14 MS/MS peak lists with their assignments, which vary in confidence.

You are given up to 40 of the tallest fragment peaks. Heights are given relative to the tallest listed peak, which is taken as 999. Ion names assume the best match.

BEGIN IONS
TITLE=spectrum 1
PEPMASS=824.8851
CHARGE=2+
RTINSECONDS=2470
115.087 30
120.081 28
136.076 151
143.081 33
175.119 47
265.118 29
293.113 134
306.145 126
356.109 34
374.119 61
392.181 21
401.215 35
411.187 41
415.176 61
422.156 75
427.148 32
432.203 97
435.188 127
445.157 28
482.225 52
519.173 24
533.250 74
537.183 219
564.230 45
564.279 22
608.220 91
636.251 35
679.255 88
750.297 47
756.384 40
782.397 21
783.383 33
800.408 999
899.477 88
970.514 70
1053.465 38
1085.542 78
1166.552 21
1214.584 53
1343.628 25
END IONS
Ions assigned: 175.119: y1 +R, 432.203: y3 +PC[Carbamidomethyl], 533.250: y4 +T, 800.408: y7 +PGL, 899.477: y8 +V, 970.514: y9 +A, 1085.542: y10 +D, 1214.584: y11 +E, 1343.628: y12 +E, 143.081: b1 +[Carbamyl]-V, 306.145: b2 +Y, 435.188: b3 +E, 564.230: b4 +E, 679.255: b5 +D, 750.297: b6 +A, 415.176: y3-NH3, 782.397: y7-H2O, 783.383: y7-NH3, 115.087: a1, 265.118: internal-YE-CO, 293.113: internal-YE, 356.109: internal-EED-H2O, 374.119: internal-EED, 422.156: internal-YEE, 445.157: internal-EEDA, 537.183: internal-YEED, 136.076: immonium Y
Match: [Carbamyl]-VYEEDAVPGLTPC[Carbamidomethyl]R - high
Modified residues: carbamylation on the N-terminus and carbamidomethylation on C13
Formula: C70H109N19O25S
Protein match: Cytochrome b-c1 complex subunit 1, mitochondrial (Uqcrc1, Q9CZ13)
Measured neutral mass: 1647.756 Da

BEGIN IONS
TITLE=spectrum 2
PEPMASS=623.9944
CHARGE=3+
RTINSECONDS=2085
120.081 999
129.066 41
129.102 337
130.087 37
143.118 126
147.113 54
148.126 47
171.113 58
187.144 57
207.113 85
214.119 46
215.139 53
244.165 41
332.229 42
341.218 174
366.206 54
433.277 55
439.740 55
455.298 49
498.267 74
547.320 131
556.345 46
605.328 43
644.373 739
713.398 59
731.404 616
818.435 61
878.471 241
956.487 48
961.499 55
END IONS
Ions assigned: 147.113: y1 +K, 332.229: y3 +GK, 433.277: y4 +T, 547.320: y5 +N, 644.373: y6 +P, 731.404: y7 +S, 366.206: y7^2+, 878.471: y8 +F, 439.740: y8^2+, 214.119: b2 +[Carbamyl]-GL, 455.298: b4 +KL, 556.345: b5 +T, 818.435: b7 +FD, 129.102: y1-H2O, 130.087: y1-NH3, 713.398: y7-H2O, 187.144: internal-LT-CO, 215.139: internal-LT, 498.267: internal-PNTGK, 120.081: immonium F
Match: [Carbamyl]-GLKLTFDSSFSPNTGKK - high
Modified residues: carbamylation on the N-terminus
Formula: C83H132N22O27
Protein match: Non-selective voltage-gated ion channel VDAC1 (Vdac1, Q60932)
Measured neutral mass: 1868.961 Da

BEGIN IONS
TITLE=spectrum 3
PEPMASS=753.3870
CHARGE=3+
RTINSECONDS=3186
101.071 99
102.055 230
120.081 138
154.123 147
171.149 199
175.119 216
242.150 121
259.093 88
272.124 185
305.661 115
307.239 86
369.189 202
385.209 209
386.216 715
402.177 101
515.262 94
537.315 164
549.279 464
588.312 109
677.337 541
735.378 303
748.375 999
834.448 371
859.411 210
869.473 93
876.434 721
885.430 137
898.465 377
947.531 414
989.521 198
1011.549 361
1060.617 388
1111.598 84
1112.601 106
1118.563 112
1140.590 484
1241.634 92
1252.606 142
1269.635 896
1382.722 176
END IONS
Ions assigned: 175.119: y1 +R, 386.216: y3 +PN, 549.279: y4 +Y, 677.337: y5 +Q, 748.375: y6 +A, 876.434: y7 +Q, 989.521: y8 +L, 1118.563: y9 +E, 272.124: b2 +[Carbamyl]-DI, 385.209: b3 +I, 898.465: b7, 1011.549: b8 +L, 1140.590: b9 +E, 1269.635: b10 +E, 1382.722: b11 +L, 369.189: y3-NH3, 859.411: y7-NH3, 1252.606: b10-NH3, 1112.601: a9, 1241.634: a10, 242.150: internal-LQ, 259.093: internal-EE, 101.071: immonium Q, 102.055: immonium E
Match: [Carbamyl]-DIILREDLEELQAQYPNR - moderate
Measured neutral mass: 2257.139 Da

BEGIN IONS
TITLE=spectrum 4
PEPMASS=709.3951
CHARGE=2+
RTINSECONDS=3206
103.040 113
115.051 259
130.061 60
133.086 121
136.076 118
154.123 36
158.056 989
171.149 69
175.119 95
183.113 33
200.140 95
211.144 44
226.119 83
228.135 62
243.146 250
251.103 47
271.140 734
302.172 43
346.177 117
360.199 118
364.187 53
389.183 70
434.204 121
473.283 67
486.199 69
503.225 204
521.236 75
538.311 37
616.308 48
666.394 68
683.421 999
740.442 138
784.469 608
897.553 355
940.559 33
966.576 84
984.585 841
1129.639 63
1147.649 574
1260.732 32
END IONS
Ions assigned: 175.119: y1 +R, 360.199: y3 +GQ, 473.283: y4 +L, 683.421: y6 +PL, 784.469: y7 +T, 897.553: y8 +L, 984.585: y9 +S, 1147.649: y10 +Y, 1260.732: y11 +I, 158.056: b1 +[Carbamyl]-N, 271.140: b2 +I, 434.204: b3 +Y, 521.236: b4 +S, 666.394: y6-NH3, 966.576: y9-H2O, 1129.639: y10-H2O, 503.225: b4-H2O, 616.308: b5-H2O, 130.061: a1, 243.146: a2, 211.144: internal-PL, 251.103: internal-YS, 302.172: internal-SLT, 346.177: internal-IYS-H2O, 364.187: internal-IYS, 136.076: immonium Y
Match: [Carbamyl]-NIYSLTPLLGQR - high
Modified residues: carbamylation on the N-terminus
Formula: C63H104N18O19
Protein match: Epoxide hydrolase 1 (Ephx1, Q9D379)
Measured neutral mass: 1416.776 Da

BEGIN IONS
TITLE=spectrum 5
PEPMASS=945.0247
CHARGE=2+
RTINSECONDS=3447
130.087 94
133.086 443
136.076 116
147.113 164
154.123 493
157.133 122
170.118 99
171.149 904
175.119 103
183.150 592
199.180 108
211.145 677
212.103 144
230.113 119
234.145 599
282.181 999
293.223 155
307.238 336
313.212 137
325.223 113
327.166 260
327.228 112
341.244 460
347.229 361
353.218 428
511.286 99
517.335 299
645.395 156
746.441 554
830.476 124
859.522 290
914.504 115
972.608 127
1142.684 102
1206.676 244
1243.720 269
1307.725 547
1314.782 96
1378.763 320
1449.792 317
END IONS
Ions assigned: 147.113: y1 +K, 234.145: y2 +S, 347.229: y3 +I, 517.335: y5 +GL, 645.395: y6 +Q, 746.441: y7 +T, 859.522: y8 +I, 972.608: y9 +L, 1206.676: y11 +SM[Oxidation], 1307.725: y12 +T, 1378.763: y13 +A, 1449.792: y14 +A, 830.476: y16^2+ +PL, 230.113: b2 +[Carbamyl]-SV, 327.166: b3 +P, 511.286: b5 +LA, 130.087: y1-NH3, 1142.684: y11-CH4SO, 1243.720: y12-CH4SO, 212.103: b2-H2O, 183.150: internal-PL-CO, 211.145: internal-PL, 282.181: internal-PLA, 353.218: internal-PLAA
Match: [Carbamyl]-SVPLAATSM[Oxidation]LITQGLISK - moderate
Measured neutral mass: 1888.035 Da

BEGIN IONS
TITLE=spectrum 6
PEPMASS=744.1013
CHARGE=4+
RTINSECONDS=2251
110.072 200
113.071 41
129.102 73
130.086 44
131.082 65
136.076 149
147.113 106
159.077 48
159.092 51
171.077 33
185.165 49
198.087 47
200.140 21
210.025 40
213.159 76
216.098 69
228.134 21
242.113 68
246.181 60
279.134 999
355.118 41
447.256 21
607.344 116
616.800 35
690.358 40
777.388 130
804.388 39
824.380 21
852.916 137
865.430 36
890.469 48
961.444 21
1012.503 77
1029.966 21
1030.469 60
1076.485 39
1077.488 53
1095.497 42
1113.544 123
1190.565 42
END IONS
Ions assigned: 147.113: y1 +K, 246.181: y2 +V, 607.344: y5 +PTY, 865.430: y7 +EE, 1012.503: y8 +F, 1113.544: y9 +T, 804.388: y13^2+, 852.916: y14^2+ +P, 961.444: y16^2+ +GC[Carbamidomethyl], 1029.966: y17^2+ +H, 159.077: b2 +AS, 129.102: y1-H2O, 130.086: y1-NH3, 616.800: y10-H2O^2+, 242.113: b3-H2O, 131.082: a2, 198.087: internal-TN-H2O, 200.140: internal-NL-CO, 216.098: internal-TN, 228.134: internal-NL, 355.118: internal-HGC[Carbamidomethyl], 110.072: immonium H, 136.076: immonium Y, 159.092: immonium W
Match: ASTNLEWLHGC[Carbamidomethyl]PPPYHTFEEPTYVK - high
Modified residues: carbamidomethylation on C11
Formula: C137H193N33O40S
Measured neutral mass: 2972.376 Da

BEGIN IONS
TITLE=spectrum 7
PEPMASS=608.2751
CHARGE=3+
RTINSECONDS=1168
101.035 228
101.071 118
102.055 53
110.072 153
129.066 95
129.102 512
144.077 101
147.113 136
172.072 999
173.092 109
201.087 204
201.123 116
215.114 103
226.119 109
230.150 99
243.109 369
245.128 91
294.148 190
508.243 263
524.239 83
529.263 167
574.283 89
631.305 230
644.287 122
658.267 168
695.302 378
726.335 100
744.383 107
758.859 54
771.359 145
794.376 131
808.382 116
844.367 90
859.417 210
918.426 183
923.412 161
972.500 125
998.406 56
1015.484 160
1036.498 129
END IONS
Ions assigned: 147.113: y1 +K, 294.148: y2 +M[Oxidation], 524.239: y4 +TE, 695.302: y6 +GN, 808.382: y7 +I, 923.412: y8 +D, 1036.498: y9 +L, 726.335: y13^2+, 101.035: b1 +[Carbamyl]-G, 172.072: b2 +A, 243.109: b3 +A, 129.102: y1-H2O, 230.150: y2-CH4SO, 744.383: y7-CH4SO, 859.417: y8-CH4SO, 972.500: y9-CH4SO, 574.283: y10-NH3^2+, 631.305: y11-H2O^2+, 998.406: b10-NH3, 144.077: a2, 215.114: a3, 173.092: internal-AE-CO, 201.087: internal-AE, 102.055: immonium E
Match: [Carbamyl]-GAAEDGDKLDIGNTEM[Oxidation]K - high
Modified residues: carbamylation on the N-terminus and oxidation on M16
Formula: C72H119N21O32S
Protein match: B-cell receptor-associated protein 31 (Bcap31, Q61335)
Measured neutral mass: 1821.803 Da

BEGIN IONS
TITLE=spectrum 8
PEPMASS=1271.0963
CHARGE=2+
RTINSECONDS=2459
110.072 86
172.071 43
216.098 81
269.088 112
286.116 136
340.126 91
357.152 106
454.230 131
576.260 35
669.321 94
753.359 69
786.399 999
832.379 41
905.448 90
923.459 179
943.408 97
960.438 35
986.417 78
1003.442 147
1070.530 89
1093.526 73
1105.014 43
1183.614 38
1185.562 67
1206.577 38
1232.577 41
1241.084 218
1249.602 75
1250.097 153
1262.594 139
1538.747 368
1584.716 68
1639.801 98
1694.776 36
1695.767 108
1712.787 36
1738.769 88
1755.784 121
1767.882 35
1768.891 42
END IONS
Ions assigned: 576.260: y6, 786.399: y8 +PL, 923.459: y9 +H, 1070.530: y10 +F, 1183.614: y11 +L, 1538.747: y14 +PEE, 1639.801: y15 +T, 1767.882: y16 +K, 1185.562: y23^2+, 172.071: b1 +[Carbamyl]-Q, 286.116: b3 +GG, 357.152: b4 +A, 1003.442: b10, 1755.784: b16, 1105.014: b21^2+, 905.448: y9-H2O, 269.088: b3-NH3, 340.126: b4-NH3, 986.417: b10-NH3, 1738.769: b16-NH3, 1262.594: precursor-NH3^2+, 216.098: internal-SQ, 454.230: internal-PLGAD, 753.359: internal-PEELFH, 110.072: immonium H, 1768.891: y16 isotope
Match: [Carbamyl]-QGGASQSDKTPEELFHPLGADSQV - high
Modified residues: carbamylation on the N-terminus
Formula: C107H165N31O41
Protein match: Solute carrier family 2, facilitated glucose transporter member 1 (Slc2a1, P17809)
Measured neutral mass: 2540.178 Da

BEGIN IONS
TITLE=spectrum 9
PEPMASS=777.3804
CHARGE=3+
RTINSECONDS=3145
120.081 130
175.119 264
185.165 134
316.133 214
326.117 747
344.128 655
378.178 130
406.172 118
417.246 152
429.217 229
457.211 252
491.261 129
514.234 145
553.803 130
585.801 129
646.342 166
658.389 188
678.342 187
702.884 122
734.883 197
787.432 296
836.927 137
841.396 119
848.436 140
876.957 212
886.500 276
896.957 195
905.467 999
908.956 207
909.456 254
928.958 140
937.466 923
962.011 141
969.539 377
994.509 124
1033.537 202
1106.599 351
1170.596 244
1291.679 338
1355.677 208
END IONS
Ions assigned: 175.119: y1 +R, 417.246: y3 +LE, 658.389: y5 +QL, 787.432: y6 +E, 886.500: y7 +V, 1033.537: y8 +M[Oxidation], 1170.596: y9 +H, 585.801: y9^2+, 1355.677: y11 +GQ, 678.342: y11^2+, 734.883: y12^2+ +L, 836.927: y14^2+ +GF, 908.956: y16^2+ +GS, 937.466: y17^2+ +G, 344.128: b3 +C[Pyro-carbamidomethyl]TV, 457.211: b4 +I, 514.234: b5 +G, 969.539: y8-CH4SO, 1106.599: y9-CH4SO, 553.803: y9-CH4SO^2+, 1291.679: y11-CH4SO, 646.342: y11-CH4SO^2+, 702.884: y12-CH4SO^2+, 876.957: y16-CH4SO^2+, 905.467: y17-CH4SO^2+, 928.958: y17-NH3^2+, 326.117: b3-H2O, 316.133: a3, 429.217: a4, 120.081: immonium F, 909.456: y16^2+ isotope
Match: C[Pyro-carbamidomethyl]TVIGGSGFLGQHM[Oxidation]VEQLLER - moderate
Measured neutral mass: 2329.119 Da

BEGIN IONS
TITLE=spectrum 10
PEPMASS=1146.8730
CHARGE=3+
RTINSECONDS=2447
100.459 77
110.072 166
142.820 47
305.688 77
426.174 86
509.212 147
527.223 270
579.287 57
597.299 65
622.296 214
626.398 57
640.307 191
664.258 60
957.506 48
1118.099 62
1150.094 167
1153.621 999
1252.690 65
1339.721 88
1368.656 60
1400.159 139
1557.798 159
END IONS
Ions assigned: 626.398: y6, 957.506: y9 +ESD, 1153.621: y11 +PV, 1252.690: y12 +V, 1339.721: y13 +S, 1557.798: y15 +SM, 1400.159: y26^2+, 426.174: b4, 527.223: b5 +T, 640.307: b6 +L, 509.212: b5-H2O, 622.296: b6-H2O, 110.072: immonium H
Match: [Carbamyl]-SGTHTLPVEQGDM[Oxidation]QGHFSMSVPVESDIAPVAR - very low
Measured neutral mass: 3437.597 Da

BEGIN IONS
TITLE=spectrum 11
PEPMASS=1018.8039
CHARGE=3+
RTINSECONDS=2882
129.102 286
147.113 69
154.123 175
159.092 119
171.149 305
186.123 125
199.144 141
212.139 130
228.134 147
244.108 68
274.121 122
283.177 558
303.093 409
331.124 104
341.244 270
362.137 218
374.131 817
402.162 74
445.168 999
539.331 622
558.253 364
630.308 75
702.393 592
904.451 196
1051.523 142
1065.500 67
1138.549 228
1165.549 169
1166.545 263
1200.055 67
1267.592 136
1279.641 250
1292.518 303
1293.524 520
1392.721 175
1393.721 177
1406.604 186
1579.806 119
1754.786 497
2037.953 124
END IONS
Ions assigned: 539.331: y5, 702.393: y6 +Y, 904.451: y8 +SD, 1051.523: y9 +F, 1138.549: y10 +S, 1267.592: y11 +E, 1754.786: y15, 303.093: b3 +[Carbamyl]-SGD, 374.131: b4 +A, 445.168: b5 +A, 558.253: b6 +I, 186.123: internal-GK, 283.177: internal-PGK, 362.137: internal-VDM[Oxidation]
Match: [Carbamyl]-SGDAAIVDM[Oxidation]VPGKPMC[Carbamidomethyl]VESFSDYPPLGR - very low
Measured neutral mass: 3053.390 Da

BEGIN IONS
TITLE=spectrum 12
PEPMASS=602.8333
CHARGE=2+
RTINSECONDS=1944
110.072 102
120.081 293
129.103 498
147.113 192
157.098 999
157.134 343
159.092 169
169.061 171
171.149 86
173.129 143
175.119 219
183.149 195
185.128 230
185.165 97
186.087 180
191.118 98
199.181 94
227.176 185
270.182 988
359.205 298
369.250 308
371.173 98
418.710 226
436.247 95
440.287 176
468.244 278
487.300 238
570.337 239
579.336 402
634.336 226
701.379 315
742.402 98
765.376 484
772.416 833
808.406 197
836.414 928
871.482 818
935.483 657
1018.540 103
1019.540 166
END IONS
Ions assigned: 175.119: y1 +R, 359.205: y3 +PS, 487.300: y4 +K, 634.336: y5 +M[Oxidation], 765.376: y6 +M, 836.414: y7 +A, 418.710: y7^2+, 935.483: y8 +V, 468.244: y8^2+, 157.098: b1 +[Carbamyl]-L, 270.182: b2 +I, 369.250: b3 +V, 440.287: b4 +A, 570.337: y5-CH4SO, 701.379: y6-CH4SO, 772.416: y7-CH4SO, 871.482: y8-CH4SO, 436.247: y8-CH4SO^2+, 129.103: a1
Match: [Carbamyl]-LIVAMM[Oxidation]KPSR - high
Modified residues: carbamylation on the N-terminus and oxidation on M6
Formula: C51H93N15O14S2
Protein match: Annexin A5 (Anxa5, P48036)
Measured neutral mass: 1203.652 Da

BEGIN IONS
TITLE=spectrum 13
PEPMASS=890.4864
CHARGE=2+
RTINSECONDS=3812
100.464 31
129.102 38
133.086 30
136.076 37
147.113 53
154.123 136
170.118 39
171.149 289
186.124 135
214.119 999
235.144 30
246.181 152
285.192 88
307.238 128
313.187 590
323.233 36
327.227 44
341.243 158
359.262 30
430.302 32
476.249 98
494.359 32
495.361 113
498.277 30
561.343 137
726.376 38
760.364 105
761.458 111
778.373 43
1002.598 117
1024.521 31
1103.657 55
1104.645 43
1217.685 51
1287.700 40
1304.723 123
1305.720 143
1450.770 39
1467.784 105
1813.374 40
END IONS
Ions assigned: 147.113: y1 +K, 246.181: y2 +V, 359.262: y3 +I, 430.302: y4 +A, 561.343: y5 +M, 761.458: y7 +SI, 1002.598: y9 +IQ, 1103.657: y10 +T, 1217.685: y11 +N, 1304.723: y12 +S, 1467.784: y13 +Y, 214.119: b2 +[Carbamyl]-AV, 313.187: b3 +V, 476.249: b4 +Y, 778.373: b7 +SNT, 129.102: y1-H2O, 1287.700: y12-NH3, 1450.770: y13-NH3, 760.364: b7-H2O, 186.124: a2, 285.192: a3, 136.076: immonium Y, 1305.720: y12 isotope
Match: [Carbamyl]-AVVYSNTIQSIMAIVK - high
Modified residues: carbamylation on the N-terminus
Formula: C79H134N20O24S
Protein match: Guanine nucleotide-binding protein G(i) subunit alpha-2 (Gnai2, P08752)
Measured neutral mass: 1778.958 Da

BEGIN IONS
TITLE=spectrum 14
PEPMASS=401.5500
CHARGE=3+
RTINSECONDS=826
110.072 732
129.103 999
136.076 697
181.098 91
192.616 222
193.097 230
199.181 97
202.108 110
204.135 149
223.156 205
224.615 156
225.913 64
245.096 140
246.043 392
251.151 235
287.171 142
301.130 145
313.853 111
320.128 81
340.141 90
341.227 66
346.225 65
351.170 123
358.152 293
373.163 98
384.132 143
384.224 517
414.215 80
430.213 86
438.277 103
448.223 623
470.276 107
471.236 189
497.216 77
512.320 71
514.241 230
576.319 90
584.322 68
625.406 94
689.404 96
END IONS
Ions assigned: 204.135: y2 +GK, 351.170: y3 +M[Oxidation], 448.223: y4 +P, 224.615: y4^2+, 576.319: y5 +K, 689.404: y6 +L, 470.276: y8^2+ +HL, 313.853: y8^3+, 514.241: b4, 129.103: y1-H2O, 287.171: y3-CH4SO, 384.224: y4-CH4SO, 430.213: y4-H2O, 192.616: y4-CH4SO^2+, 512.320: y5-CH4SO, 625.406: y6-CH4SO, 438.277: y8-CH4SO^2+, 373.163: a3, 414.215: internal-YHL, 110.072: immonium H, 136.076: immonium Y
Match: [Carbamyl]-GYHLLKPM[Oxidation]GK - low
Measured neutral mass: 1201.628 Da

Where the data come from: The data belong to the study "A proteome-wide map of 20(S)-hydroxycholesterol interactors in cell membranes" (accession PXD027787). The sample was taken from Mus musculus. The enzyme used for digestion was trypsin. Ion dissociation was performed by HCD.